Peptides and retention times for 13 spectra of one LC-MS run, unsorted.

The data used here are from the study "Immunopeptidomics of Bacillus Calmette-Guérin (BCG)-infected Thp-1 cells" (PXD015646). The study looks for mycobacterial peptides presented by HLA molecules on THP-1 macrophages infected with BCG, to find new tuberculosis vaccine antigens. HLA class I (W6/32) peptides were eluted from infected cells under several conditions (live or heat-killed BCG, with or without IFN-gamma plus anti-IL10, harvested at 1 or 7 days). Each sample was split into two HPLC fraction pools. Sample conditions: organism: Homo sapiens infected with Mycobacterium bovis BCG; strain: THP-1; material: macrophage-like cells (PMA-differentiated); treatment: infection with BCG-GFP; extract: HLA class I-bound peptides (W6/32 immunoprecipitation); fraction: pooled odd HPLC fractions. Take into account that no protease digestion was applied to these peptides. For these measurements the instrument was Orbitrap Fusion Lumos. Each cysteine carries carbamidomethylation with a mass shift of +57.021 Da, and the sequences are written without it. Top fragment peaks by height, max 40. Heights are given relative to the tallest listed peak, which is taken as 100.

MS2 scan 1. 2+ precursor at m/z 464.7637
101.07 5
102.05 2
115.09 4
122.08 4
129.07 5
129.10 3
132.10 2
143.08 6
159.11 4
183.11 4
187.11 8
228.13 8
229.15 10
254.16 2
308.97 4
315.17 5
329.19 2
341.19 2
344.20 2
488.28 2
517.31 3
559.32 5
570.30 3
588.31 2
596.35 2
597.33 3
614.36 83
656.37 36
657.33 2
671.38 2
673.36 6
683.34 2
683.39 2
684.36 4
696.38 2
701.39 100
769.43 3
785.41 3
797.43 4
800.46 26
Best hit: GAVSPRQTL (prob. 0.99)
Fragment assignments:
132.10  y1
517.31  y4
614.36  y5
701.39  y6
800.46  y7
129.07  b2
228.13  b3
315.17  b4
696.38  b7
797.43  b8
596.35  y5-H2O
597.33  y5-NH3
683.39  y6-H2O
684.36  y6-NH3
101.07  a2
769.43  a8
159.11  int VS-CO
187.11  int VS
254.16  int PR
341.19  int SPR
Probable co-eluting peptide: AAEPAERAL [z=2] - b2 143.08, y4 488.28, y5 559.32, y6 656.37, y7 785.41
Eluted at 33.5 min

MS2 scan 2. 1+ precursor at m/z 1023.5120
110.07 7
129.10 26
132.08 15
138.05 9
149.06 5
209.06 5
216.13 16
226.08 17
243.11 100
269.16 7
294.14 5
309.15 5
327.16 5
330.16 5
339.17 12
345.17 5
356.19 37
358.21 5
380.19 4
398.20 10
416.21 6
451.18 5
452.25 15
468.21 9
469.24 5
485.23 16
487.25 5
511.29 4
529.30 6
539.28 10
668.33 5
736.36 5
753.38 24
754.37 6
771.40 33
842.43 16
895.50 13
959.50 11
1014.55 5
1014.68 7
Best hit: NQIESKAAY (prob. 0.99)
Fragment assignments:
452.25  y4
539.28  y5
668.33  y6
243.11  b2
356.19  b3
485.23  b4
771.40  b7
842.43  b8
468.21  b4-NH3
753.38  b7-H2O
754.37  b7-NH3
216.13  int SK
327.16  int ESK-H2O
330.16  int IES
345.17  int ESK
358.21  int SKAA
416.21  int ESKA
Eluted at 31.7 min

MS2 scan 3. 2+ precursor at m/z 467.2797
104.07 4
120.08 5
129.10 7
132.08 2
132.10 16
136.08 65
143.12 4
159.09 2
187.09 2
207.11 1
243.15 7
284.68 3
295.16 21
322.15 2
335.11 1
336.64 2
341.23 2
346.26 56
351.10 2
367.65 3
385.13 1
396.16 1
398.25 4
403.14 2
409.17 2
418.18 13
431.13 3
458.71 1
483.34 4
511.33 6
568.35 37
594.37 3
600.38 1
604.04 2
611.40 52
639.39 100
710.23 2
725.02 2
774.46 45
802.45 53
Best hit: RAIGIGAYL (prob. 0.99)
Fragment assignments:
132.10  y1
295.16  y2
341.23  b3
398.25  b4
511.33  b5
568.35  b6
284.68  b6^2+
639.39  b7
802.45  b8
483.34  a5
611.40  a7
774.46  a8
136.08  immonium Y
Eluted at 63.3 min

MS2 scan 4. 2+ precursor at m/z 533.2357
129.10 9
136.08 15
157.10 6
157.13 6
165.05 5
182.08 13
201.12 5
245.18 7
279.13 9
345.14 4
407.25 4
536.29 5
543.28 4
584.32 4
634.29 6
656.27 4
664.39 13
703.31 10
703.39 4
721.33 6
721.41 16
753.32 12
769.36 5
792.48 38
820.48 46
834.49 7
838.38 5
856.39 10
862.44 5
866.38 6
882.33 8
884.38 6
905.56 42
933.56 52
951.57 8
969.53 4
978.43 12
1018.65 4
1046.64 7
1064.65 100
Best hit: SPQPHSSYY (prob. 0.99)
Fragment assignments:
182.08  y1
345.14  y2
656.27  y5
753.32  y6
978.43  y8
634.29  b6
721.33  b7
884.38  b8
703.31  b7-H2O
866.38  b8-H2O
157.10  a2
856.39  a8
136.08  immonium Y
Eluted at 32.7 min

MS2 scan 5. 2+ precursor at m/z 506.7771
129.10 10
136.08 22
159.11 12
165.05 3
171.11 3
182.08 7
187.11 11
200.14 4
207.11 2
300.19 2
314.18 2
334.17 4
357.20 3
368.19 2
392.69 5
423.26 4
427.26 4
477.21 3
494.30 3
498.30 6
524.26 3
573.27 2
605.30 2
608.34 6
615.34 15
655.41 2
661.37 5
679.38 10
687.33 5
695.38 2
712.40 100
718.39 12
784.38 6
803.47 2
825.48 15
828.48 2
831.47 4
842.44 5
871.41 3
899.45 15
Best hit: LGYANAKIY (prob. 0.99)
Fragment assignments:
182.08  y1
423.26  y3
494.30  y4
608.34  y5
679.38  y6
842.44  y7
899.45  y8
171.11  b2
334.17  b3
718.39  b7
831.47  b8
573.27  b6-NH3
803.47  a8
314.18  int NAK
427.26  int NAKI
136.08  immonium Y
Eluted at 50.3 min

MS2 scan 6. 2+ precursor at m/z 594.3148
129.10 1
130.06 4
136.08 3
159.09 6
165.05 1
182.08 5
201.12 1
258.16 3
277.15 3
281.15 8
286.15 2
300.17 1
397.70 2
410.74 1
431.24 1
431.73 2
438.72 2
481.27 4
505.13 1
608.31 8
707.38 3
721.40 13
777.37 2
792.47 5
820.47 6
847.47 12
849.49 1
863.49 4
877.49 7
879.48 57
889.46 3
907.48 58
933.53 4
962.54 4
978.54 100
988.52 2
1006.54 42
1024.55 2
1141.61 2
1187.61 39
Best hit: [Gln->pyro-Glu]-QPRKDLWVY (prob. 0.99)
Fragment assignments:
182.08  y1
281.15  y2
608.31  b5
721.40  b6
907.48  b7
1006.54  b8
481.27  y7-H2O^2+
889.46  b7-H2O
879.48  a7
978.54  a8
1187.61  precursor
136.08  immonium Y
159.09  immonium W
Eluted at 63.4 min

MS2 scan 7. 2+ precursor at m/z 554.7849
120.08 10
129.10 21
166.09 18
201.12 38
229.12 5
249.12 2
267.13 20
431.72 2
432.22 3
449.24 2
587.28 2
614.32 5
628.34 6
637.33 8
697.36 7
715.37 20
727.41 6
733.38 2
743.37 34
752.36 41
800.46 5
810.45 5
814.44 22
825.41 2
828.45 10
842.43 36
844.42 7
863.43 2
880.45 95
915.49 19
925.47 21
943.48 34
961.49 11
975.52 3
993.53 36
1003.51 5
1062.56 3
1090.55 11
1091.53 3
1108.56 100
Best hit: DLKDRDVTF (prob. 0.99)
Fragment assignments:
166.09  y1
267.13  y2
637.33  y5
752.36  y6
880.45  y7
993.53  y8
229.12  b2
628.34  b5
743.37  b6
842.43  b7
943.48  b8
249.12  y2-H2O
863.43  y7-NH3
431.72  y7-H2O^2+
432.22  y7-NH3^2+
975.52  y8-H2O
825.41  b7-NH3
925.47  b8-H2O
201.12  a2
715.37  a6
814.44  a7
915.49  a8
1108.56  precursor
120.08  immonium F
Eluted at 46.0 min

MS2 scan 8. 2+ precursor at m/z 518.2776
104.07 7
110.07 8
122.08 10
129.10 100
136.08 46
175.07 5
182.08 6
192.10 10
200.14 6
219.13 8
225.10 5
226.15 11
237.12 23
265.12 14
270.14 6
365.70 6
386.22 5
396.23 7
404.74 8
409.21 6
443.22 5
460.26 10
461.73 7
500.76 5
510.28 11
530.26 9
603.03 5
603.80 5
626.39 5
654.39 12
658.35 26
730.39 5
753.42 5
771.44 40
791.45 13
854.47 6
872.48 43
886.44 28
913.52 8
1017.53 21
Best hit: YTIKSHSSL (prob. 0.99)
Fragment assignments:
219.13  y2
443.22  y4
530.26  y5
658.35  y6
771.44  y7
386.22  y7^2+
872.48  y8
265.12  b2
730.39  b6
365.70  b6^2+
409.21  b7^2+
753.42  y7-H2O
854.47  y8-H2O
886.44  b8-H2O
237.12  a2
175.07  int SS
225.10  int SH
110.07  immonium H
136.08  immonium Y
Eluted at 31.2 min

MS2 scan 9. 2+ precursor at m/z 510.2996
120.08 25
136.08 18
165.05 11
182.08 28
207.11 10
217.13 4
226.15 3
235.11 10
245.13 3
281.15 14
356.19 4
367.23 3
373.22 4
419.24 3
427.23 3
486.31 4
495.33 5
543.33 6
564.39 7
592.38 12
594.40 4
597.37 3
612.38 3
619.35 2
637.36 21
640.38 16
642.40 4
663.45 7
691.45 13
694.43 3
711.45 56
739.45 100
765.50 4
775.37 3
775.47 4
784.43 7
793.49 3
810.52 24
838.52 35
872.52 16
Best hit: FPKLGPVVY (prob. 0.99)
Fragment assignments:
182.08  y1
281.15  y2
775.47  y7
872.52  y8
245.13  b2
373.22  b3
486.31  b4
543.33  b5
640.38  b6
739.45  b7
838.52  b8
356.19  b3-NH3
217.13  a2
612.38  a6
711.45  a7
810.52  a8
226.15  int PK
367.23  int LGPV
592.38  int PKLGPV
120.08  immonium F
136.08  immonium Y
Eluted at 67.5 min

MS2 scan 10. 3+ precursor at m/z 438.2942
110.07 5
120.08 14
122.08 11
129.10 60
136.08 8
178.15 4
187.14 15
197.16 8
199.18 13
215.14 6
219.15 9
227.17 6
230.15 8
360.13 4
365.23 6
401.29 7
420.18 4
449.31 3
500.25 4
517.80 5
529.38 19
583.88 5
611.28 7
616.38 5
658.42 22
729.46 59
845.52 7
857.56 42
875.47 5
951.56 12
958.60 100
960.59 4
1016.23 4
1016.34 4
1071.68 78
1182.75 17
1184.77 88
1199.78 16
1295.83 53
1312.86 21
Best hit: KLITKAEKIRL (prob. 0.99)
Fragment assignments:
401.29  y3
529.38  y4
658.42  y5
729.46  y6
365.23  y6^2+
857.56  y7
958.60  y8
1071.68  y9
1184.77  y10
583.88  y10-H2O^2+
1312.86  precursor
187.14  int IT-CO
199.18  int LI-CO
215.14  int IT
227.17  int LI
230.15  int TK
Eluted at 34.0 min

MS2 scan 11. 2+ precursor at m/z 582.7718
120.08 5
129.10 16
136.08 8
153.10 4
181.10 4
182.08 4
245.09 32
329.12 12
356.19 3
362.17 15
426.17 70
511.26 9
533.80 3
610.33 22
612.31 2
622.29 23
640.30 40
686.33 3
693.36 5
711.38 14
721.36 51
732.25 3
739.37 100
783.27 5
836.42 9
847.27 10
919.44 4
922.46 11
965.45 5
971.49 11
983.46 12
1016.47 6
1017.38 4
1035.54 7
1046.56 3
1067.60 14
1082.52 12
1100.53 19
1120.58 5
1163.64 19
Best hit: EPRQEVPM[Oxidation]Y (prob. 0.99)
Fragment assignments:
182.08  y1
329.12  y2
426.17  y3
511.26  b4
640.30  b5
739.37  b6
836.42  b7
983.46  b8
362.17  y3-CH4SO
971.49  y8-CH4SO
622.29  b5-H2O
721.36  b6-H2O
965.45  b8-H2O
612.31  a5
711.38  a6
245.09  int PM[Oxidation]
610.33  int PRQEV
136.08  immonium Y
Eluted at 39.4 min

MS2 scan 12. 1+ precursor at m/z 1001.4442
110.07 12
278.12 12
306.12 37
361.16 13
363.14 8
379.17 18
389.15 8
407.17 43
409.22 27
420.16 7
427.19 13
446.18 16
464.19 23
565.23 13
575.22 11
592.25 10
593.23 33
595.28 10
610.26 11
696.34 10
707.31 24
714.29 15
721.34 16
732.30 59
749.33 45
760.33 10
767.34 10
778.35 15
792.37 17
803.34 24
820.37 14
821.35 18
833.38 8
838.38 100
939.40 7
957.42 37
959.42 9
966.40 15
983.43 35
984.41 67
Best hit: [Gln->pyro-Glu]-QGHTGERAY (prob. 0.99)
Fragment assignments:
409.22  y3
595.28  y5
833.38  y7
306.12  b3
407.17  b4
464.19  b5
593.23  b6
749.33  b7
820.37  b8
389.15  b4-H2O
446.18  b5-H2O
575.22  b6-H2O
732.30  b7-NH3
803.34  b8-NH3
278.12  a3
379.17  a4
565.23  a6
721.34  a7
792.37  a8
983.43  precursor-H2O
984.41  precursor-NH3
110.07  immonium H
Eluted at 26.6 min

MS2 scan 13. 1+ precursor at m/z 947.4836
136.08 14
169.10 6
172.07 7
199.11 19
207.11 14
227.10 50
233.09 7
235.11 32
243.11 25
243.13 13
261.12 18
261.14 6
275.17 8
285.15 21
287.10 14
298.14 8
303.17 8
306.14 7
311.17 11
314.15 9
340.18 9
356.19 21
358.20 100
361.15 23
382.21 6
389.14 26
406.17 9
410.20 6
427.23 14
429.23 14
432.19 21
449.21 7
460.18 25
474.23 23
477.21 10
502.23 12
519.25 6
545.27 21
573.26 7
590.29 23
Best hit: YAIGNAPEL (prob. 0.99)
Fragment assignments:
261.14  y2
358.20  y3
429.23  y4
235.11  b2
519.25  b5
590.29  b6
243.13  y2-H2O
340.18  y3-H2O
502.23  b5-NH3
573.26  b6-NH3
207.11  a2
243.11  int GNA
285.15  int IGN
298.14  int APE
356.19  int AIGN
136.08  immonium Y
Eluted at 68.3 min